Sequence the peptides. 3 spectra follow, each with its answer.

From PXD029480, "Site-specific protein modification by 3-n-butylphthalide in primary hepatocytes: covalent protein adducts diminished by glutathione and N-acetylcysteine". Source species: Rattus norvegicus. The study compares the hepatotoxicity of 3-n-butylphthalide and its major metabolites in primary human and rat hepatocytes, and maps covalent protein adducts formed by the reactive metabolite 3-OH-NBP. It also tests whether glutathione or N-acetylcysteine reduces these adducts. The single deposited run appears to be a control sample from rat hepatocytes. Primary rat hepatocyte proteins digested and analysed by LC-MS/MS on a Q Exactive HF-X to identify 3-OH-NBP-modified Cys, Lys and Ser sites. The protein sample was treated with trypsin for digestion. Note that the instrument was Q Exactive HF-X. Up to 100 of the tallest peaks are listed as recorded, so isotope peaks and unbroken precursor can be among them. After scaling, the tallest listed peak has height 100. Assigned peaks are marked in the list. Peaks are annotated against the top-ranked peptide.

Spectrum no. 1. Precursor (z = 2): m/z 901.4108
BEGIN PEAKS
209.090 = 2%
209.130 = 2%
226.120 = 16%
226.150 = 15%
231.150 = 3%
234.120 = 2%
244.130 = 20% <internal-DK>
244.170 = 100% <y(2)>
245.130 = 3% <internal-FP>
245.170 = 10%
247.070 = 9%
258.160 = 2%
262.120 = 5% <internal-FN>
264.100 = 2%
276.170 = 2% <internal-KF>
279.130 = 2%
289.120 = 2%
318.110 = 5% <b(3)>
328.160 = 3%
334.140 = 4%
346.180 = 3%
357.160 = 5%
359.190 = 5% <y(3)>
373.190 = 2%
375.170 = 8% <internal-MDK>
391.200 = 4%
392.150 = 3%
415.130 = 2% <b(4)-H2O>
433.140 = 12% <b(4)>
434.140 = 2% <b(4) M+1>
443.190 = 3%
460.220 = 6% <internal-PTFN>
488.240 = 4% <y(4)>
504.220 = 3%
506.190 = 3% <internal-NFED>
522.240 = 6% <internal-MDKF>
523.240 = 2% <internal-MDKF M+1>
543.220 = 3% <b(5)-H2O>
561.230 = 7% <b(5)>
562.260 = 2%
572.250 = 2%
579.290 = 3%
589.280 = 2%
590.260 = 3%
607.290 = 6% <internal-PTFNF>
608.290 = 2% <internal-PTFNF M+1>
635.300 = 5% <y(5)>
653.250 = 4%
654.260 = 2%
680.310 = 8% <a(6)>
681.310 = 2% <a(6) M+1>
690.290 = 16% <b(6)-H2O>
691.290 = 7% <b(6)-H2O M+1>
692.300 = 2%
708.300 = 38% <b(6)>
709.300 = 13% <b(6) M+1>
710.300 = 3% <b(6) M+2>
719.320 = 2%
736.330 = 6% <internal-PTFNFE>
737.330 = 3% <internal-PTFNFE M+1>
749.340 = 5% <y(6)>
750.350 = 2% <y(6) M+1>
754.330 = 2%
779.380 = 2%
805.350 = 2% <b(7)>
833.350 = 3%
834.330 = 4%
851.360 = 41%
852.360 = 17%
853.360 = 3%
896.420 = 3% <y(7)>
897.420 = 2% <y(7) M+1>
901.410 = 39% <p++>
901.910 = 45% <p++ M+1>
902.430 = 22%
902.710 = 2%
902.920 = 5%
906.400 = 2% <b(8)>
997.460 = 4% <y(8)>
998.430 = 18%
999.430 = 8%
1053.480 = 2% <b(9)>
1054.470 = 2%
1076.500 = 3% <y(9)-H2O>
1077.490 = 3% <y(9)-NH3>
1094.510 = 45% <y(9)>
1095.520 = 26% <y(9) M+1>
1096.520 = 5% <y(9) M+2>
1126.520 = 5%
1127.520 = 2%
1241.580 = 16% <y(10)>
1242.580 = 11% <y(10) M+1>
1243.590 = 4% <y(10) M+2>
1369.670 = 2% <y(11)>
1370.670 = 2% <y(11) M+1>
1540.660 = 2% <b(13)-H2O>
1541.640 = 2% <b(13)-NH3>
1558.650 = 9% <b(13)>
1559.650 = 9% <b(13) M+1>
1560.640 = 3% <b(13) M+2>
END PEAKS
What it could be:
#1 GEMDKFPTFNFEDPK [0.99]
Organism: Rattus norvegicus

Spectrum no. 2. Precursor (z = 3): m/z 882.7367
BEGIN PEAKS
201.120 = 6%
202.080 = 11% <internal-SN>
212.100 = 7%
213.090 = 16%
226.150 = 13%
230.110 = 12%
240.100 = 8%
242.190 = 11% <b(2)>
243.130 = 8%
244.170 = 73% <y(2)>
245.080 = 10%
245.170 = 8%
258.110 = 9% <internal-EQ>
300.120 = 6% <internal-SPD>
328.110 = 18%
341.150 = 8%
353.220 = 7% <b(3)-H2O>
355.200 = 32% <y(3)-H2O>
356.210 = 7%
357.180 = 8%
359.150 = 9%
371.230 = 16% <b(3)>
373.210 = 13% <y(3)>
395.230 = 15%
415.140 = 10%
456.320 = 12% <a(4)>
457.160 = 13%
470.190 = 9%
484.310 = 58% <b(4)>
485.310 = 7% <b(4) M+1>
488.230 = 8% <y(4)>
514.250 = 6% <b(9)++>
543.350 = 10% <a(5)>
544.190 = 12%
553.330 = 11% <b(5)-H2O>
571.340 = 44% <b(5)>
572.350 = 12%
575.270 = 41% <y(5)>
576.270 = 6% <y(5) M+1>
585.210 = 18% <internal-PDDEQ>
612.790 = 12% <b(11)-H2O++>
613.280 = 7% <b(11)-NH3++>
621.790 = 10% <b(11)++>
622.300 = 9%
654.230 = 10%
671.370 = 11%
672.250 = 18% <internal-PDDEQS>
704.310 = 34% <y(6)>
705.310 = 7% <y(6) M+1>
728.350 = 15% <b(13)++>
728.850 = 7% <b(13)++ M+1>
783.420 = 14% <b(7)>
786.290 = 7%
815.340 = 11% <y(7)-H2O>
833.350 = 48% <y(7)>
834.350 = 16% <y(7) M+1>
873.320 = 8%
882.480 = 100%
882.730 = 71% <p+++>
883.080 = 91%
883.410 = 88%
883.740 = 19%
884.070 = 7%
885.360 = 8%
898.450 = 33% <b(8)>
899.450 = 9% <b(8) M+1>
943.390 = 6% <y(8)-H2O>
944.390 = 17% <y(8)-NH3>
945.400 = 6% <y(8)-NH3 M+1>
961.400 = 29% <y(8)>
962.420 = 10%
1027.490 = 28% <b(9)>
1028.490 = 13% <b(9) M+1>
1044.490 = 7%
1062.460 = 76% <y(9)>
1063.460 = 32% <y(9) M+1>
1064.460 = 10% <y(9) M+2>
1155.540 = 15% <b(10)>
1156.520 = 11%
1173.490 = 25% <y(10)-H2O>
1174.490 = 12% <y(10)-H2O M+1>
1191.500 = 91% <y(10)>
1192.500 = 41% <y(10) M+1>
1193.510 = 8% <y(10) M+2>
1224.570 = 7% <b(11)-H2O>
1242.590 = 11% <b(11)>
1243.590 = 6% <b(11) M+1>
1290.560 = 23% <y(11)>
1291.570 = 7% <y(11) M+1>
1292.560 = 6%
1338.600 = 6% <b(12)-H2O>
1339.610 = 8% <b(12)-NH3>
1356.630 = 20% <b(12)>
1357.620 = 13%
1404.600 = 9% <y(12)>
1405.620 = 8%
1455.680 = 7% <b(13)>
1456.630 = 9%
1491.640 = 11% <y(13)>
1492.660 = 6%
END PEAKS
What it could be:
#1 KLEISPDDEQSNVETQEESDEPK [0.99]
Organism: Rattus norvegicus

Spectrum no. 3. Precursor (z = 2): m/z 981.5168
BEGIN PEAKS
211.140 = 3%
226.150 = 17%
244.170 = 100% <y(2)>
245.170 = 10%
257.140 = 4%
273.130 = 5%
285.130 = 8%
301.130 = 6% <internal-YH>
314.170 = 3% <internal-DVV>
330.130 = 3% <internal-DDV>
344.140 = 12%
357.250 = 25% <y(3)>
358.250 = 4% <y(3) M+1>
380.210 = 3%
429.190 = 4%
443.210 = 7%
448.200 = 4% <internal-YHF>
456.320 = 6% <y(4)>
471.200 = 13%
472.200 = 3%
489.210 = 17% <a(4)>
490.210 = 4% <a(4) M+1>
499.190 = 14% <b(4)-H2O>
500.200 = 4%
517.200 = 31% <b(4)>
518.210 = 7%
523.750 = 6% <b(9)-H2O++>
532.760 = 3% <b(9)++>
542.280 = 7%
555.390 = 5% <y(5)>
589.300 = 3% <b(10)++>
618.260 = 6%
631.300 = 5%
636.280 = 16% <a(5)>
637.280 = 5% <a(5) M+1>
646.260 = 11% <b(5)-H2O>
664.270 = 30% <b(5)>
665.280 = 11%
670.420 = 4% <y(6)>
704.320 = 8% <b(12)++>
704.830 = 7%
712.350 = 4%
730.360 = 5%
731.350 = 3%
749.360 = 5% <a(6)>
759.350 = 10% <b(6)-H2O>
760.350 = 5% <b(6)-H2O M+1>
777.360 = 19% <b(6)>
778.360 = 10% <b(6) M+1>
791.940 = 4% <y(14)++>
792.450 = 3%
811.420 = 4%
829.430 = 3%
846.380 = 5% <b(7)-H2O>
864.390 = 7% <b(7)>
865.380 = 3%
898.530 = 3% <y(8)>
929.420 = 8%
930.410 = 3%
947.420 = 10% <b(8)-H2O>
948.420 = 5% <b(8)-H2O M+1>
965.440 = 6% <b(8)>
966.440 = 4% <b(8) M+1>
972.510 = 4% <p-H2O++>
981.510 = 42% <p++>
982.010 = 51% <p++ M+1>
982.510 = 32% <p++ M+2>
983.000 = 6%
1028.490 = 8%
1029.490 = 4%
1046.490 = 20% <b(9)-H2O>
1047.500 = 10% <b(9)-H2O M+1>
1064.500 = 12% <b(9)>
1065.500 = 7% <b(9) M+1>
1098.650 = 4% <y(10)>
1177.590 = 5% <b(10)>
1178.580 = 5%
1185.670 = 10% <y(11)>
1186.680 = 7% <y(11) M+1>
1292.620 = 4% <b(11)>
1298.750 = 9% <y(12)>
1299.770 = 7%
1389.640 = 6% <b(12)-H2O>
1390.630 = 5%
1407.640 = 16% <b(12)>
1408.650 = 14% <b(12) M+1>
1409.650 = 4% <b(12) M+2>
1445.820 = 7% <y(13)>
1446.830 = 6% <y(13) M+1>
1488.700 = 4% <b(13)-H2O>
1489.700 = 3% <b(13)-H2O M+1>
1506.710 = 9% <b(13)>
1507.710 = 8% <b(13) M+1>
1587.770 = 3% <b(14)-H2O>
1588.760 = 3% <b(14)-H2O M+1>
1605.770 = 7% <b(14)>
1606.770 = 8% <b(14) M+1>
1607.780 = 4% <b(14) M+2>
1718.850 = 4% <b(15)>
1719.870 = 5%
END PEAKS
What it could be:
#1 ESYHFLSTVIDDVVLPK [0.99]